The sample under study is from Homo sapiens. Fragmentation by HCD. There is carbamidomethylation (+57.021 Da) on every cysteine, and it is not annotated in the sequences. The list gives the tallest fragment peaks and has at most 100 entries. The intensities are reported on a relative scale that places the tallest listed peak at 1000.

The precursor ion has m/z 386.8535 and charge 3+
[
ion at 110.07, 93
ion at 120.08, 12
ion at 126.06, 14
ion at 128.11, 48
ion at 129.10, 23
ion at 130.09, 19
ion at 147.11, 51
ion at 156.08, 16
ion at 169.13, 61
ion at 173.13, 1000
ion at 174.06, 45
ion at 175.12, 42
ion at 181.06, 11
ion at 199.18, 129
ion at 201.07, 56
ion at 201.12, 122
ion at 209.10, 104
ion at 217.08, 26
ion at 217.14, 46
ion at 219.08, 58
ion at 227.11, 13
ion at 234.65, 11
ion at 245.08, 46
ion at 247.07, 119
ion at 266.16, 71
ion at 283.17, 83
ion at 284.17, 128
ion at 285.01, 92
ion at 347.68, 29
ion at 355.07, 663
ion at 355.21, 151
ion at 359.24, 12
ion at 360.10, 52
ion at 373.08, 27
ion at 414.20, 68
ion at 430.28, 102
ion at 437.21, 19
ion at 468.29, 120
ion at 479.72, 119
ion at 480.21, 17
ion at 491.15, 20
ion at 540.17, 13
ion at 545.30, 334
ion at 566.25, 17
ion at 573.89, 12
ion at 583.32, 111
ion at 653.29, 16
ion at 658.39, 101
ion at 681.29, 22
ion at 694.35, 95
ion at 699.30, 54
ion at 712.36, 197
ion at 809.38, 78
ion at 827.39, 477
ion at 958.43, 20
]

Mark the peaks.
147.11 is y1; 284.17 is y2; 355.21 is y3; 468.29 is y4; 234.65 is y4 2+; 583.32 is y5; 712.36 is y6; 827.39 is y7; 414.20 is y7 2+; 958.43 is y8; 479.72 is y8 2+; 201.12 is b2; 129.10 is y1-H2O; 130.09 is y1-NH3; 266.16 is y2-H2O; 694.35 is y6-H2O; 347.68 is y6-H2O 2+; 809.38 is y7-H2O; 173.13 is a2; 209.10 is int. AH; 217.08 is int. DE-CO; 219.08 is int. MD-CO; 245.08 is int. DE; 247.07 is int. MD; 360.10 is int. DED; 437.21 is int. DIAH; 491.15 is int. MDED; 110.07 is imm. H

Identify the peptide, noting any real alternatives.
  SLMDEDIAHK | 99%

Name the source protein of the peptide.
Glutamate receptor ionotropic, delta-1 (GRID1, Q9ULK0), residues 882 to 891.

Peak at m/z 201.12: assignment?
Ion: b2. m/z: 201.12. Corresponds to the first 2 residues (SL), charge 1+.